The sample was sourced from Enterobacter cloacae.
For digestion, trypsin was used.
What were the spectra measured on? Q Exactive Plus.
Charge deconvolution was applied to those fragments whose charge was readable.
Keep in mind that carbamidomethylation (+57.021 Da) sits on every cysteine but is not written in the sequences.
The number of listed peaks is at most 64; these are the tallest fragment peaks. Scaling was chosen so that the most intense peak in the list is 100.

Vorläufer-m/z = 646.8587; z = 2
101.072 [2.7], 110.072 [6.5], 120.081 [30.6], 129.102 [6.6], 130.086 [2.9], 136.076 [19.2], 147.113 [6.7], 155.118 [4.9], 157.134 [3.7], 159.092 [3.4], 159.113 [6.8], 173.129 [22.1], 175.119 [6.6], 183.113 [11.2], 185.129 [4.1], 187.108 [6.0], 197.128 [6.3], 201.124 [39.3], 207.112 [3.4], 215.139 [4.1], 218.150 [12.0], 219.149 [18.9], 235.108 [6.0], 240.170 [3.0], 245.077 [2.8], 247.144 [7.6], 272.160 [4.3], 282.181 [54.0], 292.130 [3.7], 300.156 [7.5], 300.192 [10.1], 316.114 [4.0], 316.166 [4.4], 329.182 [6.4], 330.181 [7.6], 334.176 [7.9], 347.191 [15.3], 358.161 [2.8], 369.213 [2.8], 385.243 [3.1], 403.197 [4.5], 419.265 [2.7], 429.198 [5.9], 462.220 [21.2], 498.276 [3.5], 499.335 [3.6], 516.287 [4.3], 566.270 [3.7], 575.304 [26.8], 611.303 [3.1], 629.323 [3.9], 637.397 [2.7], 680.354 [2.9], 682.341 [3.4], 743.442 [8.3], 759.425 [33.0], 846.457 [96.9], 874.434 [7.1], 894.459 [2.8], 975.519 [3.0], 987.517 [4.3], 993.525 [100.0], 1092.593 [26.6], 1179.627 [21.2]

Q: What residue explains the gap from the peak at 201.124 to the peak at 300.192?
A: Delta = 99.068; match: valine (V) (residue mass 99.068).

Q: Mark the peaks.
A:
| m/z | ion |
|---|---|
| 147.113 | y1 |
| 218.150 | y2 |
| 347.191 | y3 |
| 462.220 | y4 |
| 575.304 | y5 |
| 759.425 | y7 |
| 846.457 | y8 |
| 993.525 | y9 |
| 1092.593 | y10 |
| 1179.627 | y11 |
| 201.124 | b2 |
| 300.192 | b3 |
| 129.102 | y1-H2O |
| 130.086 | y1-NH3 |
| 329.182 | y3-H2O |
| 975.519 | y9-H2O |
| 183.113 | b2-H2O |
| 282.181 | b3-H2O |
| 516.287 | b5-H2O |
| 173.129 | a2 |
| 157.134 | int IA-CO |
| 159.113 | int SV-CO |
| 185.129 | int IA |
| 187.108 | int SV |
| 207.112 | int FS-CO |
| 219.149 | int VF-CO |
| 235.108 | int FS |
| 245.077 | int DE |
| 247.144 | int VF |
| 272.160 | int SIA |
| 300.156 | int ALD |
| 316.114 | int DEA |
| 316.166 | int SVF-H2O |
| 334.176 | int SVF |
| 358.161 | int LDE |
| 385.243 | int SIAL |
| 429.198 | int ALDE |
| 120.081 | immonium F |

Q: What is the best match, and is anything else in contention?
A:
1) LSVFSIALDEAK [firm]

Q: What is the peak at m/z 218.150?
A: The signal at m/z 218.150 corresponds to y2, namely the last 2 residues (AK), charge 1+.

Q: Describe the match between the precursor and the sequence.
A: The error is +0.4 ppm relative to the theoretical m/z of 646.8585.

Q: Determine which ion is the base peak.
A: m/z 993.525 represents y9, namely the last 9 residues (FSIALDEAK), charge 1+.

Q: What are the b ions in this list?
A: b2 and b3.